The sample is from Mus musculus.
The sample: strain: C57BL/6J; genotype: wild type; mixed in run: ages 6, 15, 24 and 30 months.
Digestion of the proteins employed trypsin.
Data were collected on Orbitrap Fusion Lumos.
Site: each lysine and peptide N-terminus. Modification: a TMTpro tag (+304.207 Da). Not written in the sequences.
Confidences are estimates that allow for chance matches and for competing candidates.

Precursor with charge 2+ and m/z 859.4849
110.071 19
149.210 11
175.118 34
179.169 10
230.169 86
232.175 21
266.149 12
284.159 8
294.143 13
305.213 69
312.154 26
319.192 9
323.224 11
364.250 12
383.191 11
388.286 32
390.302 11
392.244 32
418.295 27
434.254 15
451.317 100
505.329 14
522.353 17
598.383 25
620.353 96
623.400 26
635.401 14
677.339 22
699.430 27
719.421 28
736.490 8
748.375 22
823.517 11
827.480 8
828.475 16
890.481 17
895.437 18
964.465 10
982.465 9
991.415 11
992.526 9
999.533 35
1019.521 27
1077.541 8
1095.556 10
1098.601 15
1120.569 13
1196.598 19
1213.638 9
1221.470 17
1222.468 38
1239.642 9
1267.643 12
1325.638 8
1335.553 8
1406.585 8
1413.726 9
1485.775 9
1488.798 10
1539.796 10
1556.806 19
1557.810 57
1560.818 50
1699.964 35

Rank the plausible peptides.
SLDVGNETFK
Confidence in the match: 99%

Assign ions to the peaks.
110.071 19 unassigned
149.210 11 unassigned
175.118 34 unassigned
179.169 10 unassigned
230.169 86 unassigned
232.175 21 unassigned
266.149 12 unassigned
284.159 8 unassigned
294.143 13 unassigned
305.213 69 cleaved tag
312.154 26 unassigned
319.192 9 unassigned
323.224 11 unassigned
364.250 12 a1
383.191 11 unassigned
388.286 32 unassigned
390.302 11 unassigned
392.244 32 b1
418.295 27 unassigned
434.254 15 unassigned
451.317 100 y1
505.329 14 b2
522.353 17 unassigned
598.383 25 y2
620.353 96 b3
623.400 26 unassigned
635.401 14 unassigned
677.339 22 unassigned
699.430 27 y3
719.421 28 b4
736.490 8 unassigned
748.375 22 unassigned
823.517 11 unassigned
827.480 8 unassigned
828.475 16 y4
890.481 17 b6
895.437 18 unassigned
964.465 10 unassigned
982.465 9 unassigned
991.415 11 unassigned
992.526 9 unassigned
999.533 35 y6
1019.521 27 b7
1077.541 8 unassigned
1095.556 10 unassigned
1098.601 15 y7
1120.569 13 b8
1196.598 19 y8-NH3
1213.638 9 y8
1221.470 17 unassigned
1222.468 38 unassigned
1239.642 9 a9
1267.643 12 b9
1325.638 8 unassigned
1335.553 8 unassigned
1406.585 8 unassigned
1413.726 9 unassigned
1485.775 9 unassigned
1488.798 10 unassigned
1539.796 10 unassigned
1556.806 19 unassigned
1557.810 57 unassigned
1560.818 50 unassigned
1699.964 35 unassigned

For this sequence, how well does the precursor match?
Calc. m/z 859.4844, error +0.5 ppm.

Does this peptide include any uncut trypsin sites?
Count: 0.

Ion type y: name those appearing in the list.
y1, y2, y3, y4, y6, y7 and y8.